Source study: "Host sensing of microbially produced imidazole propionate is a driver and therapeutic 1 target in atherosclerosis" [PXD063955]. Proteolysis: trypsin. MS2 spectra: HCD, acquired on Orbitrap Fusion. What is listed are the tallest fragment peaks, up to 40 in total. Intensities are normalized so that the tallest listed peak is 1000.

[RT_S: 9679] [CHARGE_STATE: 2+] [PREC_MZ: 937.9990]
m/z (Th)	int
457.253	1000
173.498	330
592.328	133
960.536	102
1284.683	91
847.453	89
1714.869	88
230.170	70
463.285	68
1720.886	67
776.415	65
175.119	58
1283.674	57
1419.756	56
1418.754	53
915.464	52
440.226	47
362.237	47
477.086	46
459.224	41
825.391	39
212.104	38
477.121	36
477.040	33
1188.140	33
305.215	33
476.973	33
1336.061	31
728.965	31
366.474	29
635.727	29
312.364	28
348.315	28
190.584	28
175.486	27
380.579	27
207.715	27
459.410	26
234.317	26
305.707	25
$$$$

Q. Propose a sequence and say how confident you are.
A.
#1 [TMTpro]-GTEPSALPFVDPNAR: confident

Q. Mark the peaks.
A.
175.119: y1
212.104: internal PN
305.215: cleaved tag
362.237: b1
440.226: y4-NH3
457.253: y4
459.224: internal PFVD
463.285: b2
592.328: b3
776.415: b5
847.453: b6
915.464: y8
960.536: b7
1283.674: y12
1418.754: b11
1419.756: b11 13C

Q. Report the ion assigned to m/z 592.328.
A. m/z 592.328 is labelled b3, which refers to the first 3 residues (GTE), charge 1+.

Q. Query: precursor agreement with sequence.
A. -1.3 ppm, based on a calculated m/z of 938.0002.

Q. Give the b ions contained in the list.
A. b1, b2, b3, b5, b6, b7 and b11.